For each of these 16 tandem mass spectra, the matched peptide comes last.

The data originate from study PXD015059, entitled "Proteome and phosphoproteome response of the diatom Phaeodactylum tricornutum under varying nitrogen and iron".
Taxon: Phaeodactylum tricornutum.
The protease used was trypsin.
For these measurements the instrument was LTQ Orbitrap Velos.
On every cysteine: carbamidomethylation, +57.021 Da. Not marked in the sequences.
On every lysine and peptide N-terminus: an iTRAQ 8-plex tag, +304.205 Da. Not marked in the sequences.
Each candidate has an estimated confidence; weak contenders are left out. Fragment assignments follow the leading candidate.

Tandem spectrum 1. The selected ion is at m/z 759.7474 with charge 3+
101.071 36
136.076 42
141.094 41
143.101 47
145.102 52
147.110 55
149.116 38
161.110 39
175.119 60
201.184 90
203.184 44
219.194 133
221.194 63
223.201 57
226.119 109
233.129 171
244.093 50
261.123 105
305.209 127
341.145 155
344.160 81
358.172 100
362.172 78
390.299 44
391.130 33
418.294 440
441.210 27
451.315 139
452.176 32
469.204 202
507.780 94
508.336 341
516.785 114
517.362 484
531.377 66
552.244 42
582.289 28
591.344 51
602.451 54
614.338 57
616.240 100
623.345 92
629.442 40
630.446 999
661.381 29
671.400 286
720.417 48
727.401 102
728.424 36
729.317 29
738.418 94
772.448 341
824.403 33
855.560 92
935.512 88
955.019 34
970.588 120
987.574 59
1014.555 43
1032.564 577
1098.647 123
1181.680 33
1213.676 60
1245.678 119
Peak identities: {"imm(Q)": 101.071, "imm(Y)": 136.076, "int PQ": 226.119, "int PY-CO": 233.129, "int QD": 244.093, "int PY": 261.123, "cleaved tag": 305.209, "int PQD": 341.145, "int PYT-H2O": 344.160, "int PYT": 362.172, "a_1": 390.299, "int DQM[Oxidation]": 391.130, "b_1": 418.294, "y_1": 451.315, "int PQDQ": 469.204, "y_6-H2O++": 507.780, "y_2": 508.336, "y_6++": 516.785, "b_2": 517.362, "a_3": 602.451, "int PQDQM[Oxidation]": 616.240, "b_3": 630.446, "y_3": 671.400, "prec-CH4SO+++": 738.418, "y_4": 772.448, "y_11++": 824.403, "b_5": 855.560, "y_5": 935.512, "b_6": 970.588, "y_6-H2O": 1014.555, "y_6": 1032.564, "b_7": 1098.647, "b_8-CH4SO": 1181.680, "b_8": 1245.678}
Proposed peptide: IVLPQDQM[Oxidation]PYTYGK
Confidence: 99%
Runners-up: none
Elemental formula: C90[13C]14H165N23[15N]2O29S | Precursor mass error: -5.8 ppm | Explained intensity: 78%

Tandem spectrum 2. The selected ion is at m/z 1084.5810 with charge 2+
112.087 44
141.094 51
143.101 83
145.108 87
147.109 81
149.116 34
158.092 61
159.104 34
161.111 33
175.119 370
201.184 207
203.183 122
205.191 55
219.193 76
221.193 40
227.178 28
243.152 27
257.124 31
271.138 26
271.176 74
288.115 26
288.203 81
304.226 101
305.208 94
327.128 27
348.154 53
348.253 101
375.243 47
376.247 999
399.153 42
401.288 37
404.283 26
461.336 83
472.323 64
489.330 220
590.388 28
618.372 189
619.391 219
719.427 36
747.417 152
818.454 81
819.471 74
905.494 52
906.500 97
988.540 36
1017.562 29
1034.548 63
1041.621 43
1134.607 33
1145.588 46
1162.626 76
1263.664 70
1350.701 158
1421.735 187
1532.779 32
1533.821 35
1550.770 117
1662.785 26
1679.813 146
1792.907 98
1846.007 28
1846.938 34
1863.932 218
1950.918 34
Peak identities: {"imm(R-NH3)": 112.087, "y_1-NH3": 158.092, "y_1": 175.119, "int QQ": 257.124, "y_2-NH3": 271.176, "y_2": 288.203, "int AEF": 348.154, "a_1": 348.253, "b_1": 376.247, "y_3": 401.288, "a_2": 461.336, "y_4": 472.323, "b_2": 489.330, "a_3": 590.388, "b_3": 618.372, "y_5": 619.391, "a_4": 719.427, "b_4": 747.417, "b_5": 818.454, "y_7": 819.471, "b_6": 905.494, "y_8": 906.500, "b_7-H2O": 988.540, "y_9": 1034.548, "b_8": 1134.607, "y_10-NH3": 1145.588, "y_10": 1162.626, "y_11": 1263.664, "y_12": 1350.701, "y_13": 1421.735, "y_14-H2O": 1532.779, "y_14": 1550.770, "y_15-NH3": 1662.785, "y_15": 1679.813, "y_16": 1792.907, "b_15-NH3": 1863.932}
Proposed peptide: AIEEASTQQSAEFALLR
Confidence: 99%
Runners-up: none
Elemental formula: C87[13C]7H154N25[15N]O32 | Precursor mass error: +2.2 ppm | Explained intensity: 74%

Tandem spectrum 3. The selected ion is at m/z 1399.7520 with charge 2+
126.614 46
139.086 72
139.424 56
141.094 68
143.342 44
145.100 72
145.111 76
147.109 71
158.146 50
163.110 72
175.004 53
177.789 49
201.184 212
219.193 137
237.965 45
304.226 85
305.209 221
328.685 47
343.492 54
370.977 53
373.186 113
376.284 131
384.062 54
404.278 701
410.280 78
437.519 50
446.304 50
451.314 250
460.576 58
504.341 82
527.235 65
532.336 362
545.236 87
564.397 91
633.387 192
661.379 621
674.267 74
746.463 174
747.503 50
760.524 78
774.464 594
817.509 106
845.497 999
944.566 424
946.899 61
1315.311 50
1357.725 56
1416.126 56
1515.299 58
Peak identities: {"cleaved tag": 305.209, "int PFQ": 373.186, "a_1": 376.284, "b_1": 404.278, "y_1": 451.314, "a_2": 504.341, "b_2": 532.336, "y_2": 564.397, "a_3": 633.387, "b_3": 661.379, "a_4": 746.463, "b_4": 774.464, "b_5": 845.497, "b_6": 944.566}
Proposed peptide: VQELAVPFQGDELEDM[Oxidation]LLK
Confidence: 90%
Runners-up: none
Elemental formula: C111[13C]14H204N28[15N]2O39S | Precursor mass error: -5.0 ppm | Explained intensity: 67%

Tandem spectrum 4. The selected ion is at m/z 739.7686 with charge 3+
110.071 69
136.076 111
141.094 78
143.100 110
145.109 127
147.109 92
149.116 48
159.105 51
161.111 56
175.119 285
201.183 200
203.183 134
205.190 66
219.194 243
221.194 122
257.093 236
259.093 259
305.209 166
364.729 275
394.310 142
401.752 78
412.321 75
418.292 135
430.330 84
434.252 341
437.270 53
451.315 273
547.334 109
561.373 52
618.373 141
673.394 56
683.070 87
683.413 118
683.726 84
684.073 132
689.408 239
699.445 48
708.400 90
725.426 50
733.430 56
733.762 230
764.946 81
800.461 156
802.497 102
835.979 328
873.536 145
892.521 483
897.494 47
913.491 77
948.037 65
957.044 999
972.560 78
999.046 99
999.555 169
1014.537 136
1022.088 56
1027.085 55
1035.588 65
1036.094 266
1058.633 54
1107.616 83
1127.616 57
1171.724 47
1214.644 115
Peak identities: {"y_1": 175.119, "y_6++": 364.729, "b_1": 434.252, "b_2": 547.334, "b_3": 618.373, "b_4": 689.408, "y_13++": 708.400, "prec-H2O+++": 733.762, "y_14++": 764.946, "y_15++": 800.461, "b_5": 802.497, "y_16++": 835.979, "b_6": 873.536, "y_17++": 892.521, "y_8-NH3": 913.491, "b_16++": 972.560, "y_9-NH3": 1014.537, "b_17++": 1022.088, "y_10-NH3": 1127.616, "y_11-NH3": 1214.644}
Proposed peptide: ELAAIALSLTSDRIANVR
Confidence: 99%
Runners-up: none
Elemental formula: C89[13C]7H169N28[15N]O30 | Precursor mass error: +2.0 ppm | Explained intensity: 38%

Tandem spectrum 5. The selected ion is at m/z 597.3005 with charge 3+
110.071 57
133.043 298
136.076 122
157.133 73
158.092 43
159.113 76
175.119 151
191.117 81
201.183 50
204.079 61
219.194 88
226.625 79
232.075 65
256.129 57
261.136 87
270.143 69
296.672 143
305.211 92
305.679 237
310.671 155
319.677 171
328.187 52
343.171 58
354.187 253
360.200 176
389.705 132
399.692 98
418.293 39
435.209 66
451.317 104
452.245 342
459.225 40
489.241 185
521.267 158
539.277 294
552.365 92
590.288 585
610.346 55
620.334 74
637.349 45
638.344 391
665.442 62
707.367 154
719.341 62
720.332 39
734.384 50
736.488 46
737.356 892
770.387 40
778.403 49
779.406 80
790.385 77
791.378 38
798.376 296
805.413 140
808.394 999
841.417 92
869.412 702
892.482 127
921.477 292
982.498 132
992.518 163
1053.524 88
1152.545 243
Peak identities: {"imm(C(cam))": 133.043, "y_1-NH3": 158.092, "y_1": 175.119, "int CA-CO": 204.079, "int CA": 232.075, "cleaved tag": 305.211, "y_3-NH3": 343.171, "y_3": 360.200, "b_1": 452.245, "y_4": 489.241, "b_2-H2O": 521.267, "b_2": 539.277, "y_5": 590.288, "a_3": 610.346, "b_3-H2O": 620.334, "b_3": 638.344, "y_6-H2O": 719.341, "y_6-NH3": 720.332, "b_4-CH4SO": 734.384, "y_6": 737.356, "a_4": 770.387, "y_7-H2O": 790.385, "y_7-NH3": 791.378, "b_4": 798.376, "b_5-CH4SO": 805.413, "y_7": 808.394, "a_5": 841.417, "b_5": 869.412, "y_8": 921.477, "b_6": 982.498, "y_9": 992.518, "b_7": 1053.524, "y_10": 1152.545}
Proposed peptide: M[Oxidation]SVCALAFTENAR
Confidence: 99%
Runners-up: none
Elemental formula: C68[13C]7H124N21[15N]O24S2 | Precursor mass error: -0.5 ppm | Explained intensity: 71%

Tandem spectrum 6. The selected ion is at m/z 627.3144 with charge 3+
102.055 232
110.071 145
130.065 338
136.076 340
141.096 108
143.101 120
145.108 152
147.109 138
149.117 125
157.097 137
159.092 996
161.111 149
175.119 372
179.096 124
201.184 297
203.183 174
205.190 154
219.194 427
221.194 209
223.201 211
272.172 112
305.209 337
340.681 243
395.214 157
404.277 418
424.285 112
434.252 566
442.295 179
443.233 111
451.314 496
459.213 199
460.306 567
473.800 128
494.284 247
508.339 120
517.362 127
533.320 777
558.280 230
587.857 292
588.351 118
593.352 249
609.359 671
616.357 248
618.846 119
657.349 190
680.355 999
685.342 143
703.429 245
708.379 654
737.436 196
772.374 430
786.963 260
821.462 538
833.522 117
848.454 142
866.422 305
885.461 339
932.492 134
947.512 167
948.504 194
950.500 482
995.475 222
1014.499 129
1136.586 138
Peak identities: {"imm(E)": 102.055, "imm(H)": 110.071, "imm(W)": 159.092, "y_1": 175.119, "cleaved tag": 305.209, "y_3-CH4SO": 395.214, "b_1": 434.252, "y_7++": 443.233, "y_3": 459.213, "y_4-CH4SO": 494.284, "b_2": 533.320, "y_4": 558.280, "y_5-CH4SO": 593.352, "b_3-CH4SO": 616.357, "y_5": 657.349, "b_3": 680.355, "y_6-CH4SO": 708.379, "y_6": 772.374, "y_7-CH4SO": 821.462, "b_4": 866.422, "y_7": 885.461, "y_8-CH4SO": 950.500, "b_5": 995.475, "y_8": 1014.499, "y_9-CH4SO": 1136.586}
Proposed peptide: EVM[Oxidation]WEIDVVHM[Oxidation]R
Confidence: 99%
Runners-up: none
Elemental formula: C75[13C]7H130N21[15N]O24S2 | Precursor mass error: -3.3 ppm | Explained intensity: 52%

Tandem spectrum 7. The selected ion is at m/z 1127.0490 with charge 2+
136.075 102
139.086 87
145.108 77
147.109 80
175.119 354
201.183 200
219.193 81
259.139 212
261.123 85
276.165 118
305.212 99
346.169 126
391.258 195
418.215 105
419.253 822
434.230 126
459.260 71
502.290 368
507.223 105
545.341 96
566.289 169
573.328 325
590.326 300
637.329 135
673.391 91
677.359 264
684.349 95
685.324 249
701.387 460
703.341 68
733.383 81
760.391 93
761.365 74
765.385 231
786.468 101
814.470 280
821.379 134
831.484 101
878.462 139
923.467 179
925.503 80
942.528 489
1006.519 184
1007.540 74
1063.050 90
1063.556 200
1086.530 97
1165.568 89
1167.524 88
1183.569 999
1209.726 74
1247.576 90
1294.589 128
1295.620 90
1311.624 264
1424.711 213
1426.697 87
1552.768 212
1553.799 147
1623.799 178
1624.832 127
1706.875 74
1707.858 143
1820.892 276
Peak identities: {"imm(Y)": 136.075, "y_1": 175.119, "y_2-NH3": 259.139, "y_2": 276.165, "cleaved tag": 305.212, "y_3-NH3": 346.169, "a_1": 391.258, "b_1": 419.253, "y_4": 434.230, "b_2-CH4SO": 502.290, "b_2": 566.289, "b_3-CH4SO": 573.328, "y_6": 590.326, "b_3": 637.329, "y_7": 677.359, "b_4-CH4SO": 701.387, "y_8-CH4SO": 760.391, "b_4": 765.385, "b_5-CH4SO": 814.470, "b_5": 878.462, "b_6-CH4SO": 942.528, "b_6": 1006.519, "y_11-CH4SO": 1183.569, "y_11": 1247.576, "y_12-CH4SO": 1311.624, "y_13-CH4SO": 1424.711, "y_14-CH4SO": 1552.768, "y_15-CH4SO": 1623.799}
Proposed peptide: NM[Oxidation]AQLQPYYM[Oxidation]SGVASTR
Confidence: 99%
Runners-up: none
Elemental formula: C89[13C]7H153N26[15N]O31S2 | Precursor mass error: -1.7 ppm | Explained intensity: 65%

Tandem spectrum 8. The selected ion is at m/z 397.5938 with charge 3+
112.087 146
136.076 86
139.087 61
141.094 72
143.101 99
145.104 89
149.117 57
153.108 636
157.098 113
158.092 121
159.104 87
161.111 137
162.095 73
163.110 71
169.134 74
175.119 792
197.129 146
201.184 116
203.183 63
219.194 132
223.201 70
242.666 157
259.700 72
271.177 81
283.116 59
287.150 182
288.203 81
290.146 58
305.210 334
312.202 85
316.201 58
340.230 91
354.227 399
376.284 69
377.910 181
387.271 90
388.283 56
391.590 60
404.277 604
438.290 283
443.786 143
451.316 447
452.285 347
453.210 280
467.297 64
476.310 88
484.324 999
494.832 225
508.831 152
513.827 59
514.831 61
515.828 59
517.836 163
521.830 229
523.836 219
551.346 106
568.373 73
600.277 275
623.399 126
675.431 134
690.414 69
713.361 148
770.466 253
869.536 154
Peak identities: {"imm(R-NH3)": 112.087, "y_1-NH3": 158.092, "int PV-CO": 169.134, "y_1": 175.119, "int PV": 197.129, "y_4++": 242.666, "y_2-NH3": 271.177, "y_2": 288.203, "cleaved tag": 305.210, "y_5-NH3++": 312.202, "b_3++": 354.227, "a_1": 376.284, "y_3": 387.271, "prec-H2O+++": 391.590, "b_1": 404.277, "b_5++": 452.285, "y_4-NH3": 467.297, "y_4": 484.324, "b_6++": 508.831, "b_2": 551.346, "y_5-NH3": 623.399, "y_6-NH3": 770.466}
Proposed peptide: VFRPVLR
Confidence: 99%
Runners-up: none
Elemental formula: C49[13C]7H95N16[15N]O11 | Precursor mass error: -0.5 ppm | Explained intensity: 48%

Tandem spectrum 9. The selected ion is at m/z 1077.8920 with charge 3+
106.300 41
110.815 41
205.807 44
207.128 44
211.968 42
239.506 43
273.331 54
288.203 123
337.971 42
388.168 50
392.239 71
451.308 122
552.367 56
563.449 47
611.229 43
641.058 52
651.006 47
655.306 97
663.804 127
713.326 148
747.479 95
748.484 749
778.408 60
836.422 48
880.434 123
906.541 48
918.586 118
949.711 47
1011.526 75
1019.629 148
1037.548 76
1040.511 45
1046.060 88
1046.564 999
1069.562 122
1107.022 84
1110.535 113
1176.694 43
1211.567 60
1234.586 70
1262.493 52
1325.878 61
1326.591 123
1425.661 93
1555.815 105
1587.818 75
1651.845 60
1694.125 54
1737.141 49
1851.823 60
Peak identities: {"a_1": 392.239, "y_1": 451.308, "y_2": 552.367, "y_4": 748.484, "b_5": 880.434, "y_6": 918.586, "y_7": 1019.629, "b_7": 1110.535, "b_8": 1211.567, "b_9": 1326.591, "b_10": 1425.661}
Proposed peptide: DVDM[Oxidation]VTETDVSDVVSNWTGIPVTK
Confidence: 90%
Runners-up: none
Elemental formula: C126[13C]14H227N33[15N]2O49S | Precursor mass error: +2.0 ppm | Explained intensity: 34%

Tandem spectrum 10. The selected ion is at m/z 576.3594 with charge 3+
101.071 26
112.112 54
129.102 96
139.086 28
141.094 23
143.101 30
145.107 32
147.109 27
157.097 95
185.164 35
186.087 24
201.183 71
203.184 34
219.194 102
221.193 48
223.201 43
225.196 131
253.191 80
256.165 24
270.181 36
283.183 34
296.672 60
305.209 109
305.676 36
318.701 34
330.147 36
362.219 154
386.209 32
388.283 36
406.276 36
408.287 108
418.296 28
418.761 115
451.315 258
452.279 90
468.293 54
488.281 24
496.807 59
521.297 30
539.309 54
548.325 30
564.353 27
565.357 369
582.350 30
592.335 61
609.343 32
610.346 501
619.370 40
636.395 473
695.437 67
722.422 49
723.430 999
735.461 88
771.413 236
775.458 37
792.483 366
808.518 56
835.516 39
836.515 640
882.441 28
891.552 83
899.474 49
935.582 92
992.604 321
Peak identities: {"int VG-CO": 129.102, "int VG": 157.097, "int AN": 186.087, "int VGV": 256.165, "int LVG": 270.181, "y_2++": 283.183, "cleaved tag": 305.209, "y_3++": 318.701, "y_1": 451.315, "b_1": 452.279, "b_2-H2O": 521.297, "b_2": 539.309, "y_2": 565.357, "a_3": 582.350, "b_3-H2O": 592.335, "b_3": 610.346, "y_3-NH3": 619.370, "y_3": 636.395, "a_4": 695.437, "b_4": 723.430, "y_4": 735.461, "y_5-NH3": 775.458, "y_5": 792.483, "a_5": 808.518, "b_5": 836.515, "y_6": 891.552, "b_6": 935.582, "b_7": 992.604}
Proposed peptide: FSALLVGVANK
Confidence: 99%
Runners-up: none
Elemental formula: C66[13C]14H135N19[15N]2O20 | Precursor mass error: -2.3 ppm | Explained intensity: 72%

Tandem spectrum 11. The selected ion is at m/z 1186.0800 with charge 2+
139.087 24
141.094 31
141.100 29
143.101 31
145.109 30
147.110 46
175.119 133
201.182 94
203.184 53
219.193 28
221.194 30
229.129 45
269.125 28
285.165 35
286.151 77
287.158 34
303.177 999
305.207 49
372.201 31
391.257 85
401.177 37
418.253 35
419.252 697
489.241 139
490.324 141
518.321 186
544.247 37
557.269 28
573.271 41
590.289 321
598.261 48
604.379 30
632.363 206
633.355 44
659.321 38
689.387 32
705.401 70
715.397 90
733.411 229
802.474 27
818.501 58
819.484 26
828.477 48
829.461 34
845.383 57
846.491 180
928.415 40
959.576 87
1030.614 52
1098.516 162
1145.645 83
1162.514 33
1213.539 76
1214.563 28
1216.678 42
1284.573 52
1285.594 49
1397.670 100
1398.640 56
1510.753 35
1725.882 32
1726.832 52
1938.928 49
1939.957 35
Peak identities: {"y_1": 175.119, "y_2-H2O": 285.165, "y_2-NH3": 286.151, "y_2": 303.177, "a_1": 391.257, "y_3-NH3": 401.177, "b_1": 419.252, "y_4": 489.241, "a_2": 490.324, "b_2": 518.321, "y_5-NH3": 573.271, "y_5": 590.289, "a_3": 604.379, "b_3": 632.363, "b_4-H2O": 715.397, "b_4": 733.411, "a_5": 818.501, "b_5-H2O": 828.477, "b_5-NH3": 829.461, "b_5": 846.491, "b_6": 959.576, "b_7": 1030.614, "b_8": 1145.645, "y_11-CH4SO": 1162.514, "b_9": 1216.678}
Proposed peptide: NVNTILADAVM[Oxidation]GM[Oxidation]DTADQR
Confidence: 99%
Runners-up: none
Elemental formula: C89[13C]7H163N28[15N]O36S2 | Precursor mass error: -0.3 ppm | Explained intensity: 69%

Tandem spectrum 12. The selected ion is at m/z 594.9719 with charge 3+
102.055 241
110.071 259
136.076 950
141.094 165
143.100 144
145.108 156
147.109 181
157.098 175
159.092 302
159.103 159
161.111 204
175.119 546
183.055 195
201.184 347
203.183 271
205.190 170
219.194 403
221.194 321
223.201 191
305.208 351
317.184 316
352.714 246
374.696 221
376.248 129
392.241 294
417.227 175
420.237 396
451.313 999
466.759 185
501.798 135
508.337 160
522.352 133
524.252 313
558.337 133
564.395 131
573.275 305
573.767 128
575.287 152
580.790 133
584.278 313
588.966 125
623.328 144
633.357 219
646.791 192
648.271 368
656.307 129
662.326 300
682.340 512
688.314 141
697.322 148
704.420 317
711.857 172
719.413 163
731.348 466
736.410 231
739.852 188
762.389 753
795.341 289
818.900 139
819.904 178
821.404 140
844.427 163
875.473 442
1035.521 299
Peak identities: {"imm(Y)": 136.076, "imm(W)": 159.092, "y_1": 175.119, "b_4++": 374.696, "a_1": 392.241, "b_1": 420.237, "b_7++": 524.252, "b_8++": 580.790, "prec-H2O+++": 588.966, "y_4": 623.328, "b_9++": 662.326, "y_11++": 682.340, "b_10++": 711.857, "y_5": 736.410, "y_8": 1035.521}
Proposed peptide: DGDRPSDIYVWR
Confidence: 98%
Runners-up: none
Elemental formula: C72[13C]7H119N22[15N]O24 | Precursor mass error: -3.6 ppm | Explained intensity: 29%

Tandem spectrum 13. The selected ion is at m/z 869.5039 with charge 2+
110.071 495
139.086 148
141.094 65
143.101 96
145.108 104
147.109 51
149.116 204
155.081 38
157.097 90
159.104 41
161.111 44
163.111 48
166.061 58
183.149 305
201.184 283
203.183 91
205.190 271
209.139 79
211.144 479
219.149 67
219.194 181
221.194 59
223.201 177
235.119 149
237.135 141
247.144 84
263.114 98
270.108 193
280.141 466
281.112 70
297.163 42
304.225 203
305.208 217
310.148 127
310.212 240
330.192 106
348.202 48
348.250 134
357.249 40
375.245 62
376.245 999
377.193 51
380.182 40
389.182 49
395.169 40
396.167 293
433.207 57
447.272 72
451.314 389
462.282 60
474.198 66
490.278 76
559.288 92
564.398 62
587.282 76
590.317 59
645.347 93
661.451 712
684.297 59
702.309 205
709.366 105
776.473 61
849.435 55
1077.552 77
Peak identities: {"int PGD": 270.108, "cleaved tag": 305.208, "a_1": 348.250, "b_1": 376.245, "int DFGL": 433.207, "y_1": 451.314, "int PGDFG": 474.198, "y_2": 564.398, "int PGDFGL": 587.282, "b_4": 645.347, "y_3": 661.451, "y_4": 776.473, "b_6": 849.435, "b_8": 1077.552}
Proposed peptide: APGDFGLDPLK
Confidence: 99%
Runners-up: none
Elemental formula: C66[13C]14H128N18[15N]2O22 | Precursor mass error: +0.6 ppm | Explained intensity: 33%

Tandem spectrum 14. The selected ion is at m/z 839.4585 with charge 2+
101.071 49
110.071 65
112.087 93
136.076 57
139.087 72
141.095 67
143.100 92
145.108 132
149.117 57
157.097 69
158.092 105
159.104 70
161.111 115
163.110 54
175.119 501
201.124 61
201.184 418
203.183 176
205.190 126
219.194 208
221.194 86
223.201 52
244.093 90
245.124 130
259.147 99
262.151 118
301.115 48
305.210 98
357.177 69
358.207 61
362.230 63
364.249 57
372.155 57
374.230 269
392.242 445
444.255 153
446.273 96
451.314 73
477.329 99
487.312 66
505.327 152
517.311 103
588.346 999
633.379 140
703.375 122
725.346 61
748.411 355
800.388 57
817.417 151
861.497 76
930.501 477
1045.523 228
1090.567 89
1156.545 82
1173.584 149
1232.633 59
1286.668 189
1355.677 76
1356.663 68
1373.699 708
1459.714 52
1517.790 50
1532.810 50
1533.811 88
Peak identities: {"imm(Q)": 101.071, "imm(R-NH3)": 112.087, "y_1-NH3": 158.092, "y_1": 175.119, "int LS": 201.124, "int QD": 244.093, "y_2-NH3": 245.124, "y_2": 262.151, "int NDA": 301.115, "cleaved tag": 305.210, "int LQD": 357.177, "y_3-NH3": 358.207, "a_1": 364.249, "b_1": 392.242, "y_4": 446.273, "a_2": 477.329, "b_2-H2O": 487.312, "b_2": 505.327, "y_5": 517.311, "y_6": 588.346, "b_3": 633.379, "y_7": 703.375, "b_4": 748.411, "y_8-NH3": 800.388, "y_8": 817.417, "b_5": 861.497, "y_9": 930.501, "y_10": 1045.523, "b_7": 1090.567, "y_11-NH3": 1156.545, "y_11": 1173.584, "b_9": 1232.633, "y_12": 1286.668}
Proposed peptide: SLQDINDAAALSR
Confidence: 99%
Runners-up: none
Elemental formula: C63[13C]7H120N21[15N]O25 | Precursor mass error: +1.4 ppm | Explained intensity: 60%

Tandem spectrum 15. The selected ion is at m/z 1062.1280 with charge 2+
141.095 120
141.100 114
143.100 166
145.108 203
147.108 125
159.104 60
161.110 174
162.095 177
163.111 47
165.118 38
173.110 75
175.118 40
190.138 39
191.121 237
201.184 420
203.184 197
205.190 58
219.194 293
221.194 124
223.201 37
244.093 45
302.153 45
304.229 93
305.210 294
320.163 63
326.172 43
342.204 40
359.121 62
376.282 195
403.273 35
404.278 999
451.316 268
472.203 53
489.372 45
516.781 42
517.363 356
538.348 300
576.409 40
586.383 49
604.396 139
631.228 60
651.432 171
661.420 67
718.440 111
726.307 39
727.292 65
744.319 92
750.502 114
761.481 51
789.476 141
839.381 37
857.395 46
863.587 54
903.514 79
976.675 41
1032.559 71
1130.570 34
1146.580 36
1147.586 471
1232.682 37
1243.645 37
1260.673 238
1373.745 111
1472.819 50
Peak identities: {"int NE": 244.093, "cleaved tag": 305.210, "int DLI": 342.204, "int NED": 359.121, "a_1": 376.282, "b_1": 404.278, "y_1": 451.316, "int NEDL": 472.203, "a_2": 489.372, "b_2": 517.363, "y_2": 538.348, "a_3": 576.409, "b_3-H2O": 586.383, "b_3": 604.396, "y_3": 651.432, "b_4": 661.420, "b_5": 718.440, "y_4": 750.502, "a_6": 761.481, "b_6": 789.476, "y_5": 863.587, "b_7": 903.514, "y_6": 976.675, "b_8": 1032.559, "b_9-NH3": 1130.570, "b_9": 1147.586, "a_10": 1232.682, "b_10-NH3": 1243.645, "b_10": 1260.673, "b_11": 1373.745, "b_12": 1472.819}
Proposed peptide: VLSGGANEDLIVISK
Confidence: 99%
Runners-up: none
Elemental formula: C80[13C]14H163N23[15N]2O29 | Precursor mass error: -2.1 ppm | Explained intensity: 58%

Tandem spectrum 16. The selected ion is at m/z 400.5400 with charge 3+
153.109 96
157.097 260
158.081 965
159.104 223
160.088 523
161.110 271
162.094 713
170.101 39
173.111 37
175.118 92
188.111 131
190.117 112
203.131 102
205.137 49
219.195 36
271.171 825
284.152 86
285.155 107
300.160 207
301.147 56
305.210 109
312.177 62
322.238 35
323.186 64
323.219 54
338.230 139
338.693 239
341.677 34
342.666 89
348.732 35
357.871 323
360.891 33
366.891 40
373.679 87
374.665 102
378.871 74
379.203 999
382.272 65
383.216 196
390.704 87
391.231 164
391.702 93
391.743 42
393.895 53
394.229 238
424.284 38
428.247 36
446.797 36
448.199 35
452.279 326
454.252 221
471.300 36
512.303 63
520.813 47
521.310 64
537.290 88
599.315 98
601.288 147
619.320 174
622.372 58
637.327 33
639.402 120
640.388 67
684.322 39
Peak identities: {"y_1": 175.118, "y_5++": 301.147, "cleaved tag": 305.210, "y_2": 312.177, "y_6-CH4SO++": 342.666, "y_6++": 374.665, "prec-CH4SO+++": 379.203, "y_3": 383.216, "a_1": 424.284, "b_1": 452.279, "y_4": 454.252, "y_5-CH4SO": 537.290, "b_2": 599.315, "y_5": 601.288, "y_6-CH4SO": 684.322}
Proposed peptide: FM[Oxidation]M[Oxidation]AAHR
Confidence: 90%
Runners-up: none
Elemental formula: C44[13C]7H82N15[15N]O13S2 | Precursor mass error: +7.3 ppm | Explained intensity: 26%